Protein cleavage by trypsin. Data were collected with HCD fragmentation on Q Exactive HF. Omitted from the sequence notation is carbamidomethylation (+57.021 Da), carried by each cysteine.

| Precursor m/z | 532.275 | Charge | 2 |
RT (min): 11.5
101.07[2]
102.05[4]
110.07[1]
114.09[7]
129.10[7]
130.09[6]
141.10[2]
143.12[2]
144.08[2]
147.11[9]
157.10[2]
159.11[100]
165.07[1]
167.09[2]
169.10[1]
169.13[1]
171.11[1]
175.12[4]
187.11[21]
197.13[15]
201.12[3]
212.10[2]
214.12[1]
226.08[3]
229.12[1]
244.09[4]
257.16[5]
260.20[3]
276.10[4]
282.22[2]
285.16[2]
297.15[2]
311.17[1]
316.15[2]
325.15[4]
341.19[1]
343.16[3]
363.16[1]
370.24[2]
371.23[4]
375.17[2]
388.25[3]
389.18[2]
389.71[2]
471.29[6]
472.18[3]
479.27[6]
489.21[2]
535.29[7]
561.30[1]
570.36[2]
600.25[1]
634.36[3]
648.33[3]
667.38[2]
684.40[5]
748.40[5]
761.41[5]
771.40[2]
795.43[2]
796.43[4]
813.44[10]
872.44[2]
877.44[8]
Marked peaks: 147.11 is y1; 260.20 is y2; 388.25 is y3; 535.29 is y4; 634.36 is y5; 748.40 is y6; 877.44 is y7; 187.11 is b2; 316.15 is b3; 129.10 is y1-H2O; 130.09 is y1-NH3; 370.24 is y3-H2O; 371.23 is y3-NH3; 471.29 is y4-CH4SO; 570.36 is y5-CH4SO; 684.40 is y6-CH4SO; 813.44 is y7-CH4SO; 169.10 is b2-H2O; 159.11 is a2; 201.12 is VE-CO internal; 214.12 is NV internal; 226.08 is EN-H2O internal; 229.12 is VE internal; 244.09 is EN internal; 276.10 is M[+15.9949]Q internal; 325.15 is VEN-H2O internal; 343.16 is VEN internal; 375.17 is VM[+15.9949]Q internal; 389.18 is M[+15.9949]QL internal; 489.21 is NVM[+15.9949]Q internal; 101.07 is immonium Q; 102.05 is immonium E
Rank 1: SVENVM[+15.9949]QLK - uncertain, 50% / SVENVM[+15.9949]QIK - uncertain, 50%
Observed mass: 1062.535 Da